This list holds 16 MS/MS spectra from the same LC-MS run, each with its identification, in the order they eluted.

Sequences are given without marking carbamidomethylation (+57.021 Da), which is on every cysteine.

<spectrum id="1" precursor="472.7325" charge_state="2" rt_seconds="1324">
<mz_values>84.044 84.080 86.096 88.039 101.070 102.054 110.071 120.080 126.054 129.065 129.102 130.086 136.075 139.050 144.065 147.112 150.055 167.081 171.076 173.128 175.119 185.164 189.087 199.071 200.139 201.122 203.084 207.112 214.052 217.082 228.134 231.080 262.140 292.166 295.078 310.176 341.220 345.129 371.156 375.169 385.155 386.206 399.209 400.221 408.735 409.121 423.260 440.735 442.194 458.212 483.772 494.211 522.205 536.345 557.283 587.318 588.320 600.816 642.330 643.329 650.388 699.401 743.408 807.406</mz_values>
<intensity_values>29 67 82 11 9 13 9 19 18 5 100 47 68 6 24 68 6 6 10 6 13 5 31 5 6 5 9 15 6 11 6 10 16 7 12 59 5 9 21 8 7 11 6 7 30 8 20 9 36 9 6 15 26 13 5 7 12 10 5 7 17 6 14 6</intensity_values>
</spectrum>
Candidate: M[+15.9949]M[+15.9949]NIIYK
Match probability: 99%
Alternative assignments: none found
Monoisotopic mass: 943.4507 Da; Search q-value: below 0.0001; Species: Pisum sativum
Marked peaks: immonium K-17 (84.080) | immonium L/I (86.096) | y1-18 (129.102) | y1-17 (130.086) | immonium Y (136.075) | y1 (147.112) | b2-64 (231.080) | y2-18 (292.166) | b2 (295.078) | y2 (310.176) | int(NII) (341.220) | int(M[+15.9949]NI) (375.169) | b3 (409.121) | y3 (423.260) | prec-64^2 (440.735) | a4 (494.211) | b4 (522.205) | y4 (536.345) | y5 (650.388)

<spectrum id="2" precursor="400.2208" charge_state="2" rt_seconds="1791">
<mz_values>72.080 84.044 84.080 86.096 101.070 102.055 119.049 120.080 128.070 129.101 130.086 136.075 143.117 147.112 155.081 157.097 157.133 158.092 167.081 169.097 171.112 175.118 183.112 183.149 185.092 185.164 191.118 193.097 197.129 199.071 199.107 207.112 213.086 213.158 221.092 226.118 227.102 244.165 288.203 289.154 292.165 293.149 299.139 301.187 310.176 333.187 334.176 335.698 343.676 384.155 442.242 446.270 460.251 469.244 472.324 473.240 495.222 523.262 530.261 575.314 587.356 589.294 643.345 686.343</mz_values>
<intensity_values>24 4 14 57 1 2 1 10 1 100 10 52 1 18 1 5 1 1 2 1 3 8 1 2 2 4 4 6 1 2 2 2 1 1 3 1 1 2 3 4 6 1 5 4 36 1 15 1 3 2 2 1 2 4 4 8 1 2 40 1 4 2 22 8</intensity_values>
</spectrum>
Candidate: GVIGYYK
Match probability: 95%
Alternative assignments: none found
Monoisotopic mass: 798.4276 Da; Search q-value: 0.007; Species: Pisum sativum
Marked peaks: immonium V (72.080) | immonium K-17 (84.080) | immonium L/I (86.096) | a2 (129.101) | y1-17 (130.086) | immonium Y (136.075) | int(IG-28) (143.117) | y1 (147.112) | b2 (157.097) | int(IG) (171.112) | int(VI-28) (185.164) | int(GY-28) (193.097) | int(VI) (213.158) | int(GY) (221.092) | y2-18 (292.165) | y2-17 (293.149) | y2 (310.176) | int(IGY) (334.176) | int(GYY) (384.155) | y3 (473.240) | y4 (530.261) | y5 (643.345)

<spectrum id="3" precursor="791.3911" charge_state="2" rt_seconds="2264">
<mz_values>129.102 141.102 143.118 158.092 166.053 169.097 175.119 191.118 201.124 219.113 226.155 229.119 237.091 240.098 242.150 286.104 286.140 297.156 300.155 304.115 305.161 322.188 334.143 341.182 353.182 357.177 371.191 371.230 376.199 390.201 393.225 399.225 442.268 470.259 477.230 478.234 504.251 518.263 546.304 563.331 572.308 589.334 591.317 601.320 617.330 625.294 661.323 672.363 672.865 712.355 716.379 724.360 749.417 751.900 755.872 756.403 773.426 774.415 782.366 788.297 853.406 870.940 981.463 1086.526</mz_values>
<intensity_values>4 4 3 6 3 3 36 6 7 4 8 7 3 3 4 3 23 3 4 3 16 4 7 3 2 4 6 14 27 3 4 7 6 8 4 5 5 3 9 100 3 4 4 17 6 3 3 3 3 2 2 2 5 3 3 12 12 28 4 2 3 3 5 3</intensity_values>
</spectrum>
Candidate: APAQQEVEQPKDEL
Match probability: 90%
Alternative assignments: none found
Monoisotopic mass: 1580.7682 Da; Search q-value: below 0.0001; Species: Pisum sativum
Marked peaks: a2 (141.102) | b2 (169.097) | y5 (601.320) | b6 (625.294) | b12^2 (661.323) | y6-17 (712.355) | b7 (724.360) | y13^2 (755.872) | b8 (853.406) | b9 (981.463) | y9 (1086.526)

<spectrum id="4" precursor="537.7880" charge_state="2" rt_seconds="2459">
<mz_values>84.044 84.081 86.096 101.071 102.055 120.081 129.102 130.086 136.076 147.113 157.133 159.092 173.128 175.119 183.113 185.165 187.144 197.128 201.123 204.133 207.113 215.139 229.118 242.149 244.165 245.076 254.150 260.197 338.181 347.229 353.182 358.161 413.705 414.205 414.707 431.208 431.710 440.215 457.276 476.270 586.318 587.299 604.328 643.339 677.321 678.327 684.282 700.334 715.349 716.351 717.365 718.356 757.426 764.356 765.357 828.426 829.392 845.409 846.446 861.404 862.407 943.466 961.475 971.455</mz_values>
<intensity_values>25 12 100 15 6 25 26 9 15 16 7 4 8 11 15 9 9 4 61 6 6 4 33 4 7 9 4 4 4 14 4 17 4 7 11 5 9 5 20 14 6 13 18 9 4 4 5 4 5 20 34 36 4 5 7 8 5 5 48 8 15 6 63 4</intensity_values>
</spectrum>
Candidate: IDELQESLK
Match probability: 99%
Alternative assignments: none found
Monoisotopic mass: 1073.5605 Da; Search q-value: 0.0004; Species: Pisum sativum
Marked peaks: immonium E-18 (84.044) | immonium K-17 (84.081) | immonium L/I (86.096) | immonium Q (101.071) | immonium E (102.055) | y1-18 (129.102) | y1-17 (130.086) | y1 (147.113) | a2 (201.123) | b2 (229.118) | int(LQ) (242.149) | int(DE) (245.076) | y2 (260.197) | y3 (347.229) | b3 (358.161) | y4 (476.270) | y5-18 (586.318) | y5-17 (587.299) | y5 (604.328) | y7 (846.446) | y8-18 (943.466) | y8 (961.475)

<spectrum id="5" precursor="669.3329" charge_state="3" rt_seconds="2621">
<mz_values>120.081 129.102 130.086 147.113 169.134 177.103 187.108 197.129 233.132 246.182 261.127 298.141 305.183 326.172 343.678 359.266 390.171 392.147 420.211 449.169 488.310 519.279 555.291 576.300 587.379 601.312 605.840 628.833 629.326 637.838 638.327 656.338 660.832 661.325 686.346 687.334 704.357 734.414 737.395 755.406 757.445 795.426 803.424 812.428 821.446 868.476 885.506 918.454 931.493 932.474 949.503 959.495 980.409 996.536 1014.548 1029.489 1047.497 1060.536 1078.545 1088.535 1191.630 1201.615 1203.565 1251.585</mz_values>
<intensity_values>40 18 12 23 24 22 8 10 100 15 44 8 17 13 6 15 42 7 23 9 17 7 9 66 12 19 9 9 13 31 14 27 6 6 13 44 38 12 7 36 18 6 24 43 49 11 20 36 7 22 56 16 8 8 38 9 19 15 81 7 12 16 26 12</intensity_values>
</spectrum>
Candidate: KPNSQTVGFEDVQGVDSAK
Match probability: 99%
Alternative assignments: none found
Monoisotopic mass: 2004.9752 Da; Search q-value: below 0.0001; Species: Pisum sativum
Marked peaks: immonium F (120.081) | y1-18 (129.102) | y1-17 (130.086) | y1 (147.113) | y3 (305.183) | y7-18^2 (343.678) | int(FED) (392.147) | y4 (420.211) | int(GFED) (449.169) | y5 (519.279) | b5 (555.291) | y6 (576.300) | b6-18 (638.327) | b6 (656.338) | y7-18 (686.346) | y7-17 (687.334) | y7 (704.357) | b7-18 (737.395) | b7 (755.406) | y8 (803.424) | b8 (812.428) | y9 (918.454) | b9 (959.495) | y10-18 (1029.489) | y10 (1047.497) | b10 (1088.535) | b11 (1203.565) | y12 (1251.585)
Another precursor seems to contribute: M[+15.9949]LEQSM[+15.9949]VELVK (2+), giving y2 (246.182) | b2 (261.127) | y3 (359.266) | b3 (390.171) | y4 (488.310) | y5 (587.379) | y6 (734.414) | y7 (821.446) | y8 (949.503) | b8 (980.409) | y9 (1078.545) | y10 (1191.630)

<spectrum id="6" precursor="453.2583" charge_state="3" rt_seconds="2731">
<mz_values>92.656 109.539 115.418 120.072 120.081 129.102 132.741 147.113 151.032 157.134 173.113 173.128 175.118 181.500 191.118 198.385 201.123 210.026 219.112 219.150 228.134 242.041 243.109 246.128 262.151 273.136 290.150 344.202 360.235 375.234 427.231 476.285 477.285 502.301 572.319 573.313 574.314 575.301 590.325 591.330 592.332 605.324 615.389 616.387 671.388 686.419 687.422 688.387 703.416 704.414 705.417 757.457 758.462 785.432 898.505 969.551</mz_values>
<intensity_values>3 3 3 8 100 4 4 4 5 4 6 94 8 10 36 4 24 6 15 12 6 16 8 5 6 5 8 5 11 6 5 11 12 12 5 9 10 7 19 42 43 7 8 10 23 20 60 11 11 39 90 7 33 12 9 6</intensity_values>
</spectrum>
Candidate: VFAAALNPVDGKR
Match probability: 95%
Alternative assignments: none found
Monoisotopic mass: 1356.7514 Da; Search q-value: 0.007; Species: Pisum sativum
Marked peaks: immonium F (120.081) | y1 (175.118) | a2 (219.150) | int(FAA) (290.150) | y3 (360.235) | b12^2 (592.332) | y6 (671.388) | y7 (785.432) | y8 (898.505) | y9 (969.551)

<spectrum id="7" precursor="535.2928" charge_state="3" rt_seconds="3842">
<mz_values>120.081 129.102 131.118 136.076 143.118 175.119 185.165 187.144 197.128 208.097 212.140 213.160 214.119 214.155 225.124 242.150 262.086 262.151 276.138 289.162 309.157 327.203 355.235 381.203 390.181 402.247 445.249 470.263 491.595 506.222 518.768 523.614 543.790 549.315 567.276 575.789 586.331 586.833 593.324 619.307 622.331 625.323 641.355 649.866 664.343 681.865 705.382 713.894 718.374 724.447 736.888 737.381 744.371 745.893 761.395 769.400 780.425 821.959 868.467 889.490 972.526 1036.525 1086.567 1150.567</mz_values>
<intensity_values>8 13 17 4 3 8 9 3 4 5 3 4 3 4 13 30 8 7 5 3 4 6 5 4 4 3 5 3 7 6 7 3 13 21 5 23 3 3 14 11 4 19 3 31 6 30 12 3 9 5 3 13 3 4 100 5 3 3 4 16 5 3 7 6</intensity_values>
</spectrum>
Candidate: LQLVNM[+15.9949]KPDFLNR
Match probability: 99%
Alternative assignments: none found
Monoisotopic mass: 1602.8552 Da; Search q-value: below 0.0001; Species: Pisum sativum
Marked peaks: immonium F (120.081) | y1 (175.119) | int(LV-28) (185.165) | int(LV) (213.160) | int(VN) (214.119) | a2 (214.155) | b2-17 (225.124) | b2 (242.150) | int(NM[+15.9949]) (262.086) | int(M[+15.9949]K) (276.138) | y2 (289.162) | int(LVN) (327.203) | b3 (355.235) | y6^2 (381.203) | int(NM[+15.9949]K) (390.181) | y3 (402.247) | y7^2 (445.249) | y8^2 (518.768) | y9-64^2 (543.790) | y4 (549.315) | y9-17^2 (567.276) | y9^2 (575.789) | y10-64^2 (593.324) | y10^2 (625.323) | y11-64^2 (649.866) | y5 (664.343) | y11^2 (681.865) | y12-64^2 (713.894) | y12-18^2 (736.888) | y12-17^2 (737.381) | y6-17 (744.371) | y12^2 (745.893) | y6 (761.395) | y7 (889.490) | y8-64 (972.526) | y8 (1036.525) | y9-64 (1086.567) | y9 (1150.567)

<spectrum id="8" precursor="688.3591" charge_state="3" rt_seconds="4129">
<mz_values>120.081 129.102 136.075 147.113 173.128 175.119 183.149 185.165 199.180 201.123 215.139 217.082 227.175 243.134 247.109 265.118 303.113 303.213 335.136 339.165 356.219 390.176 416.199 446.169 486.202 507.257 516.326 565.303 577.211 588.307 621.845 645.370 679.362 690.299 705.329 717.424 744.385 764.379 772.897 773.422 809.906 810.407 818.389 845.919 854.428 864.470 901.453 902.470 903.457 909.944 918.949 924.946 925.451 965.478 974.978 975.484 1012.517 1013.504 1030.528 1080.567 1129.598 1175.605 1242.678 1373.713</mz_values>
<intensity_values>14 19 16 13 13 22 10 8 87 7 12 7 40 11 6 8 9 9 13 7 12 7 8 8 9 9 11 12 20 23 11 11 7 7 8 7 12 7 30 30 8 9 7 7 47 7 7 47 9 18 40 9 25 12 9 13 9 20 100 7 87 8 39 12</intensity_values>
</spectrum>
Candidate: LLEYGNMLVQEQENVKR
Match probability: 99%
Alternative assignments: none found
Monoisotopic mass: 2062.0517 Da; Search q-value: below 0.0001
Marked peaks: immonium Y (136.075) | y1 (175.119) | a2 (199.180) | int(LE-28) (215.139) | b2 (227.175) | int(LE) (243.134) | int(GNM) (303.113) | y2 (303.213) | int(YGN) (335.136) | b3 (356.219) | int(GNML) (416.199) | y8-17^2 (507.257) | y4 (516.326) | y9^2 (565.303) | y10^2 (621.845) | y5 (645.370) | y12^2 (744.385) | y13-17^2 (764.379) | y13^2 (772.897) | y6 (773.422) | y14-17^2 (845.919) | y14^2 (854.428) | y7 (902.470) | y15-18^2 (909.944) | y15^2 (918.949) | y16^2 (975.484) | y8-18 (1012.517) | y8-17 (1013.504) | y8 (1030.528) | y9 (1129.598) | y10 (1242.678) | y11 (1373.713)

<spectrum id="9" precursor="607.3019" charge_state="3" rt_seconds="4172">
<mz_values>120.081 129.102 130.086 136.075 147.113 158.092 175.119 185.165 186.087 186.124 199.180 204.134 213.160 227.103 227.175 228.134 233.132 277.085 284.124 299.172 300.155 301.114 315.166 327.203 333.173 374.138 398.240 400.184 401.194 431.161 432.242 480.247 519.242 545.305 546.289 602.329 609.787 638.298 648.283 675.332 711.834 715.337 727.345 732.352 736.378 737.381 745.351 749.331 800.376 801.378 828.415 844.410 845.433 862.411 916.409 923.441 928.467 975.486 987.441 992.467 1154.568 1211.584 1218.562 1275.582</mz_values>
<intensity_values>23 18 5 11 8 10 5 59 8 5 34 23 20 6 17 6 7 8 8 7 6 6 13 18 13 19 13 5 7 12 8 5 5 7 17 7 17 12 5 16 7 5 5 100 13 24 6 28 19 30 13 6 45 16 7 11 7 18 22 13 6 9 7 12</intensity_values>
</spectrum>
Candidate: VINAFGPEM[+15.9949]IGENVEGK
Match probability: 99%
Alternative assignments: none found
Monoisotopic mass: 1818.8822 Da; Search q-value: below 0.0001; Species: Pisum sativum
Marked peaks: immonium F (120.081) | y1-18 (129.102) | y1-17 (130.086) | y1 (147.113) | int(NA-28) (158.092) | a2 (185.165) | int(NA) (186.087) | y2-18 (186.124) | y2 (204.134) | b2 (213.160) | int(PE) (227.103) | int(IN) (228.134) | int(EM[+15.9949]) (277.085) | int(GPE) (284.124) | int(INA) (299.172) | int(IGE) (300.155) | int(GEN) (301.114) | y3-18 (315.166) | b3 (327.203) | y3 (333.173) | int(PEM[+15.9949]) (374.138) | b4 (398.240) | int(GENV) (400.184) | int(GPEM[+15.9949]) (431.161) | y4 (432.242) | b5 (545.305) | y5 (546.289) | b6 (602.329) | y11^2 (609.787) | y12^2 (638.298) | y6 (675.332) | y13^2 (711.834) | y7-17 (715.337) | y7 (732.352) | b8 (828.415) | y8 (845.433) | y9-64 (928.467) | y9 (992.467) | y11-64 (1154.568) | y12-64 (1211.584) | y11 (1218.562) | y12 (1275.582)

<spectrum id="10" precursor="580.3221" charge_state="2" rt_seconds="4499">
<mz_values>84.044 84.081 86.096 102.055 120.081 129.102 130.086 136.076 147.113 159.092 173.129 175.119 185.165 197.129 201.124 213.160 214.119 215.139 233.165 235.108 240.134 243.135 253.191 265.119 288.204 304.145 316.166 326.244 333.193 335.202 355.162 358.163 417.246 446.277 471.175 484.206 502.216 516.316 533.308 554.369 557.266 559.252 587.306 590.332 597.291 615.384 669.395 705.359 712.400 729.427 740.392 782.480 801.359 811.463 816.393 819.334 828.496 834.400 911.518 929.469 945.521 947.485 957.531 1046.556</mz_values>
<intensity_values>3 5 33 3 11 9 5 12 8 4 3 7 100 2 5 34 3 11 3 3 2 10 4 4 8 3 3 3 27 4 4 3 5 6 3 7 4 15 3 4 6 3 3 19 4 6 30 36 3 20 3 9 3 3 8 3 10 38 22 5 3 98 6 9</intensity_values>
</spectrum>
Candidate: LVLEDGSIWK
Match probability: 99%
Alternative assignments: none found
Monoisotopic mass: 1158.6285 Da; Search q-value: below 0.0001; Species: Pisum sativum
Marked peaks: immonium E-18 (84.044) | immonium K-17 (84.081) | immonium L/I (86.096) | immonium E (102.055) | y1-18 (129.102) | y1-17 (130.086) | y1 (147.113) | immonium W (159.092) | int(SI-28) (173.129) | a2 (185.165) | int(SI) (201.124) | b2 (213.160) | int(LE-28) (215.139) | int(LE) (243.135) | y2-17 (316.166) | b3 (326.244) | y2 (333.193) | int(LED) (358.163) | y3 (446.277) | y4 (533.308) | y5 (590.332) | y6 (705.359) | y7-18 (816.393) | y7 (834.400) | y8-18 (929.469) | y8 (947.485) | y9 (1046.556)

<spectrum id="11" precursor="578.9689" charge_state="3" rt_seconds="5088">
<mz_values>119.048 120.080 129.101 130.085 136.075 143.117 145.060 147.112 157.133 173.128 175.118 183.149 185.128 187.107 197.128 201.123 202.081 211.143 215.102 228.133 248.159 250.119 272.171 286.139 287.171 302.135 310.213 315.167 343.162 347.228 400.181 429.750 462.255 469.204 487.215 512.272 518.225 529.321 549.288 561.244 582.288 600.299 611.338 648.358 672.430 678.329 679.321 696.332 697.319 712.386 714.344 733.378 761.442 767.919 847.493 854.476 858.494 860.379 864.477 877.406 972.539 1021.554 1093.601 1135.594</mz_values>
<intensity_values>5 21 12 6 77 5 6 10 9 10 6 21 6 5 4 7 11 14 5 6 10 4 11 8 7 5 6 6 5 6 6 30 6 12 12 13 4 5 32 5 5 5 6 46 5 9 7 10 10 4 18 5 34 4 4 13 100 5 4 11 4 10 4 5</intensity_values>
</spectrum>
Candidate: SGGLGDLNYPLVSDVTK
Match probability: 99%
Alternative assignments: none found
Monoisotopic mass: 1733.8836 Da; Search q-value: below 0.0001; Species: Pisum sativum
Marked peaks: y1-18 (129.101) | y1-17 (130.085) | immonium Y (136.075) | b2 (145.060) | y1 (147.112) | int(VT-28) (173.128) | int(PL-28) (183.149) | int(VS) (187.107) | int(VT) (201.123) | b3 (202.081) | int(PL) (211.143) | int(DV) (215.102) | int(LN) (228.133) | y2 (248.159) | int(LGD) (286.139) | a4 (287.171) | int(VSD) (302.135) | int(PLV) (310.213) | b4 (315.167) | int(DLN) (343.162) | y3 (347.228) | int(GDLN) (400.181) | y8^2 (429.750) | y4 (462.255) | b6-18 (469.204) | b6 (487.215) | int(PLVSD) (512.272) | y5 (549.288) | b7-18 (582.288) | b7 (600.299) | int(PLVSDV) (611.338) | y6 (648.358) | b8-18 (696.332) | b8-17 (697.319) | b8 (714.344) | y7 (761.442) | y8 (858.494) | b9-17 (860.379) | b9 (877.406) | y9 (1021.554) | y10 (1135.594)

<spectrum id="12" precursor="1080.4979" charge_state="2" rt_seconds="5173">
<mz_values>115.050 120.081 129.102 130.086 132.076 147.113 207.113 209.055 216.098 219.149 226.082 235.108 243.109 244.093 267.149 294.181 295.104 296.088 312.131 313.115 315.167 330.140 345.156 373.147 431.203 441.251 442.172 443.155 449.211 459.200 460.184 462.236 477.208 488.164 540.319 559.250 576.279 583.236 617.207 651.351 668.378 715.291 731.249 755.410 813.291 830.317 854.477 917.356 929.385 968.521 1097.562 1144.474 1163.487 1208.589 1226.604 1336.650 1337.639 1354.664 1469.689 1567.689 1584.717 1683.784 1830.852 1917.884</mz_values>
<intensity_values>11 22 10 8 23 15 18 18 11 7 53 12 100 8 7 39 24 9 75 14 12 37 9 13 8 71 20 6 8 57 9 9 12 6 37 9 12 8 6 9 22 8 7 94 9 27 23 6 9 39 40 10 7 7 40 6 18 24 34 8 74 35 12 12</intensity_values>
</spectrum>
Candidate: NQSFVDDQEENVSQVFFK
Match probability: 99%
Alternative assignments: none found
Monoisotopic mass: 2158.9807 Da; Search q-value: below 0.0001; Species: Pisum sativum
Marked peaks: immonium F (120.081) | y1-18 (129.102) | y1-17 (130.086) | y1 (147.113) | int(SF-28) (207.113) | int(QS) (216.098) | b2-17 (226.082) | int(SF) (235.108) | b2 (243.109) | int(DQ) (244.093) | y2 (294.181) | b3-18 (312.131) | b3-17 (313.115) | int(VSQ) (315.167) | b3 (330.140) | y3 (441.251) | b4-18 (459.200) | b4-17 (460.184) | int(QSFV) (462.236) | b4 (477.208) | int(DDQE) (488.164) | y4 (540.319) | b5-17 (559.250) | b5 (576.279) | y5-17 (651.351) | y5 (668.378) | y6 (755.410) | y7 (854.477) | b8-17 (917.356) | y8 (968.521) | y9 (1097.562) | y10-18 (1208.589) | y10 (1226.604) | y11-18 (1336.650) | y11-17 (1337.639) | y11 (1354.664) | y12 (1469.689) | y13-17 (1567.689) | y13 (1584.717) | y14 (1683.784) | y15 (1830.852) | y16 (1917.884)

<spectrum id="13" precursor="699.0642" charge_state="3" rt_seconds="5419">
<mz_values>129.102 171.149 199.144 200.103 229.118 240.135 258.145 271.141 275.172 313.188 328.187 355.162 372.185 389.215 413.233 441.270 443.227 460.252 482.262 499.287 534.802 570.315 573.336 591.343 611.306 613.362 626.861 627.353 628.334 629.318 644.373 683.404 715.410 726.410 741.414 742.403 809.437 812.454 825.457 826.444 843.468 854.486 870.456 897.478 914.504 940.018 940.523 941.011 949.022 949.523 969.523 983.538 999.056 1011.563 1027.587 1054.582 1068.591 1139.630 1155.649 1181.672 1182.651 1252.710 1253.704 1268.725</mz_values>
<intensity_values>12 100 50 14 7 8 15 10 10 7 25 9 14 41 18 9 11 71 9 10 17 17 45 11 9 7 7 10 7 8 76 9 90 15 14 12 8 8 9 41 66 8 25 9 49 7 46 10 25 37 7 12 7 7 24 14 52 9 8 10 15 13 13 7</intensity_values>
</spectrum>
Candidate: VVELEKELQLAQAAIANQK
Match probability: 99%
Alternative assignments: none found
Monoisotopic mass: 2094.1685 Da; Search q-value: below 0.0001; Species: Pisum sativum
Marked peaks: y1-18 (129.102) | a2 (171.149) | b2 (199.144) | int(AQ) (200.103) | int(VE) (229.118) | y2-17 (258.145) | int(AQA) (271.141) | y2 (275.172) | int(QLA) (313.188) | b3 (328.187) | y3-17 (372.185) | y3 (389.215) | b4 (441.270) | y4-17 (443.227) | y4 (460.252) | int(KELQ) (499.287) | b9^2 (534.802) | b5 (570.315) | y5 (573.336) | b10^2 (591.343) | b11^2 (626.861) | y6-17 (627.353) | y6 (644.373) | y7 (715.410) | b13^2 (726.410) | b7-18 (809.437) | y8-17 (826.444) | y8 (843.468) | y9-17 (897.478) | y9 (914.504) | y17-18^2 (940.018) | y17^2 (949.022) | y17^2 isotope (949.523) | y10 (1027.587) | b9 (1068.591) | y11 (1155.649) | b10 (1181.672) | b11 (1252.710) | b11 isotope (1253.704) | y12 (1268.725)

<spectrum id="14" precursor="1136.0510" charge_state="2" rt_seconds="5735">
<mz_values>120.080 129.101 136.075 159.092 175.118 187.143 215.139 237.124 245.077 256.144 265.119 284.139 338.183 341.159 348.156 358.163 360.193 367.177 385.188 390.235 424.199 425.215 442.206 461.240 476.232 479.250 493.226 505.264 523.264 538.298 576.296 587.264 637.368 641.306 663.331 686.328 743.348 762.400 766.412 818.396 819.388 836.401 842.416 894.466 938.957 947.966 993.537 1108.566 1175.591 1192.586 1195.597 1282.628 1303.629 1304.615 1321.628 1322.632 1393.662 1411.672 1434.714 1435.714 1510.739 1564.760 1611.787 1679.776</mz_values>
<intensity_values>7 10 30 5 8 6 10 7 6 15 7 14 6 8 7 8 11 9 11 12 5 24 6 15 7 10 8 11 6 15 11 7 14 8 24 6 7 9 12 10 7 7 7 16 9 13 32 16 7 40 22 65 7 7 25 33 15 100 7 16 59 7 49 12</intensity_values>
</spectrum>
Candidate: GVYGPWTVESSDVQEVISYR
Match probability: 99%
Alternative assignments: none found
Monoisotopic mass: 2270.0855 Da; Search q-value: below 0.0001; Species: Pisum sativum
Marked peaks: a2 (129.101) | immonium Y (136.075) | immonium W (159.092) | y1 (175.118) | int(PW-28) (256.144) | int(PW) (284.139) | y2 (338.183) | int(GPW) (341.159) | int(PWT-18) (367.177) | int(PWT) (385.188) | y3 (425.215) | int(GPWT) (442.206) | y4 (538.298) | y5 (637.368) | b7-18 (743.348) | y6 (766.412) | b8-18 (842.416) | y7 (894.466) | y16-18^2 (938.957) | y16^2 (947.966) | y8 (993.537) | y9 (1108.566) | y10 (1195.597) | y11 (1282.628) | y12-18 (1393.662) | y12 (1411.672) | y13 (1510.739) | y14 (1611.787)
Another precursor seems to contribute: LTYTLDEIEGPFEVSADGSVK (2+), giving b2 (215.139) | y4 (390.235) | b4 (479.250) | y5 (505.264) | y6 (576.296) | y7 (663.331) | y8 (762.400) | b7 (836.401) | y12 (1192.586) | y13 (1321.628) | y14 (1434.714)

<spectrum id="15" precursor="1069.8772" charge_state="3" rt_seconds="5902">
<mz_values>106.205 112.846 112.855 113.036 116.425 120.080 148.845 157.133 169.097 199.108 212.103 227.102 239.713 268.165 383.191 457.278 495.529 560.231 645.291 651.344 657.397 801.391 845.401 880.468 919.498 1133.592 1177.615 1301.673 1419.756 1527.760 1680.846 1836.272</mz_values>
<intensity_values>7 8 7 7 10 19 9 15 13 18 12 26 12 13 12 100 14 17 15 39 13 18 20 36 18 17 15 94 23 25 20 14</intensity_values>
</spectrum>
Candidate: AITTGWLHPSINQFNPEPAVDFDTVPNVK
Match probability: 90%
Alternative assignments: none found
Monoisotopic mass: 3206.6037 Da; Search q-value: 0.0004; Species: Pisum sativum
Marked peaks: immonium F (120.080) | a2 (157.133) | int(PA) (169.097) | int(PE-28) (199.108) | int(NP) (212.103) | int(PE) (227.102) | b3-18 (268.165) | int(PAVD) (383.191) | y4 (457.278) | int(PAVDFD) (645.291) | y12^2 (651.344) | y6 (657.397) | b8 (880.468) | y8 (919.498) | y10 (1133.592) | b11 (1177.615) | y12 (1301.673) | b13 (1419.756) | y14 (1527.760) | b15 (1680.846)

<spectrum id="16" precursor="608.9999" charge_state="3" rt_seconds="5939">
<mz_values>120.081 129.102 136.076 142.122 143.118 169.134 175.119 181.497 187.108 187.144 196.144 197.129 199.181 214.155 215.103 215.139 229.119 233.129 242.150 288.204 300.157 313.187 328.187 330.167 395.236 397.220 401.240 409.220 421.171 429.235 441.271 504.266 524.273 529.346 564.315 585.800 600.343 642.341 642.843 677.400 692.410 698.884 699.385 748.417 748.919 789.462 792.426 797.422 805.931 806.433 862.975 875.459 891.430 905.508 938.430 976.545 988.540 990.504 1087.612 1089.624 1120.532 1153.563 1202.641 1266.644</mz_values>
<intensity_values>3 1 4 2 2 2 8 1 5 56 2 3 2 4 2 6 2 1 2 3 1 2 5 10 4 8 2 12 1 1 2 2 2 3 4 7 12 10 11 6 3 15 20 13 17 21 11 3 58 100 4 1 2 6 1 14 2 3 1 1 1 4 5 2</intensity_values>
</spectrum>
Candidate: TIDVLLYVDRLDAYR
Match probability: 99%
Alternative assignments: none found
Monoisotopic mass: 1823.9781 Da; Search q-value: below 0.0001; Species: Pisum sativum
Marked peaks: immonium Y (136.076) | y1 (175.119) | int(DV-28) (187.108) | a2 (187.144) | b2-18 (197.129) | int(DV) (215.103) | b2 (215.139) | int(ID) (229.119) | int(LDA) (300.157) | int(IDV) (328.187) | b3 (330.167) | y6^2 (397.220) | a4 (401.240) | y3 (409.220) | b4 (429.235) | int(IDVL) (441.271) | y8^2 (504.266) | y9^2 (585.800) | y10^2 (642.341) | y10^2 isotope (642.843) | y11^2 (698.884) | y11^2 isotope (699.385) | y12^2 (748.417) | y12^2 isotope (748.919) | y13-17^2 (797.422) | y13^2 (805.931) | y13^2 isotope (806.433) | y7-17 (891.430) | y8-17 (990.504) | y9-17 (1153.563) | y10-17 (1266.644)
Another precursor seems to contribute: QLALDIFELR (2+), giving b2 (242.150) | y2 (288.204) | b3 (313.187) | y4 (564.315) | y5 (677.400) | y6 (792.426) | y7 (905.508) | y8 (976.545) | y9 (1089.624)

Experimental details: The sample under study is from Lathyrus oleraceus. Sample details: material: chloroplast membrane fraction; extract: sucrose gradient membrane fraction, in-gel tryptic digest. Digestion of the proteins employed trypsin. The instrument was Orbitrap Eclipse.